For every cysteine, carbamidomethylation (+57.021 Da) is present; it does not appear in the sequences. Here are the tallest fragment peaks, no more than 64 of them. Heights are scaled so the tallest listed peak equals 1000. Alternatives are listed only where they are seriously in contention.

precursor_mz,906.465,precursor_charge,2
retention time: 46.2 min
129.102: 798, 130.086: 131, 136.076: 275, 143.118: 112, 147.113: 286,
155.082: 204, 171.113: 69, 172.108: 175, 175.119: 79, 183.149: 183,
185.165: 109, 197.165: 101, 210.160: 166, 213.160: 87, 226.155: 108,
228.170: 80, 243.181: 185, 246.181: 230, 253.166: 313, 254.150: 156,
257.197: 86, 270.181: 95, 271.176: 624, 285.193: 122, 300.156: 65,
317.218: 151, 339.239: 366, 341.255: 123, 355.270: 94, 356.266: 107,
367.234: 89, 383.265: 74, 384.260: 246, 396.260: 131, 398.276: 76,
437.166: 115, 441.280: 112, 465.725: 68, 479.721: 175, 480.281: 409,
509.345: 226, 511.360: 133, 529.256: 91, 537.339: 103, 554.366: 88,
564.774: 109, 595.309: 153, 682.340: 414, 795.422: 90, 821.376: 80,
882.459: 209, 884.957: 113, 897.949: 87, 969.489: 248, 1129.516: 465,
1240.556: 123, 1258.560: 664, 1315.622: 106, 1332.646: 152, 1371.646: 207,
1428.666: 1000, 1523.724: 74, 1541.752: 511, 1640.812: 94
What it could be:
1) [Carbamyl]-KVIGIECSSISDYAVK: 99%
Elemental formula: C78H130N20O27S
Intensity explained: 77%
Bond coverage: 15 of 15
Protein: Protein arginine N-methyltransferase 1 (PRMT1, Q99873)
Location: 113-128
Species: Homo sapiens
Neutral mass: 1810.915 Da
Order not shown by the fragments: none
Fragment annotation:
m/z 147.113: y1
m/z 246.181: y2
m/z 317.218: y3
m/z 480.281: y4
m/z 595.309: y5
m/z 682.340: y6
m/z 795.422: y7
m/z 882.459: y8
m/z 969.489: y9
m/z 1129.516: y10
m/z 1258.560: y11
m/z 1371.646: y12
m/z 1428.666: y13
m/z 1541.752: y14
m/z 1640.812: y15
m/z 172.108: b1
m/z 271.176: b2
m/z 384.260: b3
m/z 441.280: b4
m/z 554.366: b5
m/z 1332.646: b12
m/z 129.102: y1-H2O
m/z 130.086: y1-NH3
m/z 228.170: y2-H2O
m/z 1240.556: y11-H2O
m/z 253.166: b2-H2O
m/z 254.150: b2-NH3
m/z 367.234: b3-NH3
m/z 537.339: b5-NH3
m/z 1315.622: b12-NH3
m/z 243.181: a2
m/z 356.266: a3
m/z 897.949: parent-NH3 2+
m/z 143.118: internal-IG-CO
m/z 171.113: internal-IG
m/z 185.165: internal-VI-CO
m/z 213.160: internal-VI
m/z 270.181: internal-VIG
m/z 300.156: internal-GIE
m/z 383.265: internal-VIGI
m/z 437.166: internal-SDYA
m/z 136.076: Y immonium

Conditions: Source species: Homo sapiens. Recorded for this sample: clinical group: histologically normal; time: fetal; material: testis; extract: basic reversed-phase peptide fractionation; method: basic reversed-phase fractionation, LTQ Orbitrap Elite; fraction: 05. For digestion, trypsin was used. MS2 fragmentation method: HCD.